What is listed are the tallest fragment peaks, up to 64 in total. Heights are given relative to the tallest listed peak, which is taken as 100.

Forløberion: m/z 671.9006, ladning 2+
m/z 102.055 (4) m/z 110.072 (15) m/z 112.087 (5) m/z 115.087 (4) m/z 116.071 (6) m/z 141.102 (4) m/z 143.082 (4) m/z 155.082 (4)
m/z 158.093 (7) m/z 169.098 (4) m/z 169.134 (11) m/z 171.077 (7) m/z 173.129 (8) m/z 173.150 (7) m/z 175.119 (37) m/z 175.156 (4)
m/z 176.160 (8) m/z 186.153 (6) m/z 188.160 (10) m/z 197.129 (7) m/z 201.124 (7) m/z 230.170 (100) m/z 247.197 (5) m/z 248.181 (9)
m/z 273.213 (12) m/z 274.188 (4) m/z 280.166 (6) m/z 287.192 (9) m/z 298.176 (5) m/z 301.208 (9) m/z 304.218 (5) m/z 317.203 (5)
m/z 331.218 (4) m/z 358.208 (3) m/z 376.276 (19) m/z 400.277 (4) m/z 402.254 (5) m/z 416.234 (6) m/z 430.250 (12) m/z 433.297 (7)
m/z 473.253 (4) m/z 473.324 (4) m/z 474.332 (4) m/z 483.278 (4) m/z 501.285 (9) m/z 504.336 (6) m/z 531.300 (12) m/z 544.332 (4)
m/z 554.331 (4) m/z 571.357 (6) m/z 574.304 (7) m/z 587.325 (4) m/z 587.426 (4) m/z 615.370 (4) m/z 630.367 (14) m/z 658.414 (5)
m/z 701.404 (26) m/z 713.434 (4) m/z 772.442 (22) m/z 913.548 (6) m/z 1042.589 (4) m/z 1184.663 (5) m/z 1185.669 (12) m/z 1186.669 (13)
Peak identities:
230.170	tag ion
175.119	y1
701.404	b5
772.442	b6
630.367	b4
531.300	b3
273.213	a1
430.250	b2
301.208	b1
158.093	y1-NH3
571.357	y5
913.548	y9
280.166	internal PVT-H2O
298.176	internal PVT
402.254	a2
112.087	imm(R-NH3)
554.331	y5-NH3
713.434	y7
1042.589	y10
102.055	imm(E)
274.188	y2
358.208	y3-NH3
Putative peptide: (tmt)-AETVAAPVTVR [99%]
Modifications: a TMT 6/10/11-plex tag on the N-terminus | Elemental formula: C56[13C]4H104N15[15N]O18 | Calculated mass: 1341.7819 Da | Precursor error: +3.5 ppm | Bonds covered: 8 of 10 | Source protein: Ubiquitin carboxyl-terminal hydrolase 47 (Usp47, Q8BY87) | Position in protein: 725-735 | Species: Mus musculus | Observed mass: 1341.787 Da | Residues whose order the peaks leave open: P7-T9

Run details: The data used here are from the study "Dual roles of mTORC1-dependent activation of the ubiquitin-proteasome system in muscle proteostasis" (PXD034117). The sample analysed here came from Mus musculus. Proteomics of mouse muscle with chronic mTORC1 stimulation through muscle-specific Tsc1 deletion, with or without PKB/Akt stimulation, compared with controls. The study tests how mTORC1 drives ubiquitin-proteasome system stimulation and muscle atrophy. Recorded for this sample: material: skeletal muscle. Cleavage enzyme: trypsin. The instrument in this experiment was Q Exactive HF.